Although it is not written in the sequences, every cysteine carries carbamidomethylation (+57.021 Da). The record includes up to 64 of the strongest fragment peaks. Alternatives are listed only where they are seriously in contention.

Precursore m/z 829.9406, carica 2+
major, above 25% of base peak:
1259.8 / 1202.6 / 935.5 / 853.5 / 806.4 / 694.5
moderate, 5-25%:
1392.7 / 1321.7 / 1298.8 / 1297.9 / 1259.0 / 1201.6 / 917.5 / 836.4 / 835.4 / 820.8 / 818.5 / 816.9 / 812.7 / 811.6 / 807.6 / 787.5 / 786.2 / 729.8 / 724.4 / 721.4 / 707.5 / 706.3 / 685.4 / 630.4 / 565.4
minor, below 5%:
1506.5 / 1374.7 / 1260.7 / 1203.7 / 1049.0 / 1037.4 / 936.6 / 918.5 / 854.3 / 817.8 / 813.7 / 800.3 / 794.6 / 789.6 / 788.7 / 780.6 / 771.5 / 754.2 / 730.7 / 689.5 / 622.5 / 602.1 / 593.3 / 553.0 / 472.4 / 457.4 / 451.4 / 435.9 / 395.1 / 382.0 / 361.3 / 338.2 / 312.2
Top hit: VTAQGPGLEPSGNIANK(+6.02)
Match confidence: very high
Chemical formula: C64[13C]6H117N21O25
Theoretical neutral mass: 1657.8731 Da
Error: -3.9 ppm
Explained intensity: 65%
Backbone bonds with an ion: 12 of 16
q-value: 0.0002
From protein: Filamin-A (Flna, Q8BTM8)
Position in protein: 384-400
Observed mass: 1657.867 Da
Order not shown by the fragments: P6-L8, P10-S11, N16-K17
Peak annotations: y3 338.2 | y4 451.4 | y5 565.4 | b7-H2O 593.3 | y13^2+ 630.4 | y14^2+ 694.5 | b8-NH3 707.5 | b8 724.4 | y15^2+ 729.8 | y16^2+ 780.6 | y8 806.4 | y8 M+1 807.6 | parent-H2O^2+ 820.8 | b9-H2O 835.4 | b9 853.5 | b9 M+1 854.3 | y9-H2O 917.5 | y9 935.5 | y9 M+1 936.6 | b11 1037.4 | y12 1202.6 | y12 M+1 1203.7 | y13 1259.8 | y13 M+1 1260.7 | b14 1321.7 | b15-H2O 1374.7 | b15 1392.7

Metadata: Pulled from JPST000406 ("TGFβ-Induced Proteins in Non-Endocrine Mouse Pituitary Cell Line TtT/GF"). In terms of species, the sample is from Mus musculus. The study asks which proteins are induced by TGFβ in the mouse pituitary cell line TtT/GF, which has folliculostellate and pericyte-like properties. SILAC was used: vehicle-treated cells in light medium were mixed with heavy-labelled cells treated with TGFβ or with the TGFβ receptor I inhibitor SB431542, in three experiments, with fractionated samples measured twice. Sample conditions: strain: TtT/GF; material: cultured cells; silac mix: vehicle (light) and TGFβ (heavy); fraction: fraction 11. Digestion of the proteins employed trypsin. Instrument used: LTQ Orbitrap. Expect fragment mass errors of up to 0.5 m/z.